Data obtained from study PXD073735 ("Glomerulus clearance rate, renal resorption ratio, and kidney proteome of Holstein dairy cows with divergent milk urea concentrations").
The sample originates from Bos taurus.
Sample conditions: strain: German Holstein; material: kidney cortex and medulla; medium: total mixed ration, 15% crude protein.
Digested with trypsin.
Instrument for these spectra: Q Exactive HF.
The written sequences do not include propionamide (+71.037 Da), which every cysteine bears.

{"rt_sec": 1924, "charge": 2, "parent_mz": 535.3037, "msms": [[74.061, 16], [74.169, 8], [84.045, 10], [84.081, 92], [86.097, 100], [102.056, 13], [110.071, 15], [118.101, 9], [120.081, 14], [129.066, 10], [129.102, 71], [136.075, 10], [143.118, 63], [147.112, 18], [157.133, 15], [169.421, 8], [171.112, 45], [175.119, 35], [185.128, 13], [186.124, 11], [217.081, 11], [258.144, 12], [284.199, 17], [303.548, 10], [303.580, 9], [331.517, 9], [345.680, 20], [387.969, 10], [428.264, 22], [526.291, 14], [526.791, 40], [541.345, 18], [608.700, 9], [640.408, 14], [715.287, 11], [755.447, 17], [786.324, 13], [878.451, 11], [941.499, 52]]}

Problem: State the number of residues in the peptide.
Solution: It contains 10 residues.

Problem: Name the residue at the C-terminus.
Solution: That is arginine (R).

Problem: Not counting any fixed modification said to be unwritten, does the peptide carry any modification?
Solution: No, nothing to report.

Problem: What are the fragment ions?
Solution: 86.097 is imm(L/I), 84.081 is imm(K-17), 941.499 is y9, 526.791 is parent-17^2, 175.119 is y1, 428.264 is y4, 541.345 is y5, 755.447 is y7, 526.291 is parent-18^2, 640.408 is y6, 102.056 is imm(E), 186.124 is b2, 878.451 is b9-17, 84.045 is imm(E-18)

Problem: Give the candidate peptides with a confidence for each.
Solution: KGEDVLGPVR
Est. probability: 99%

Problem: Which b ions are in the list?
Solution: b2.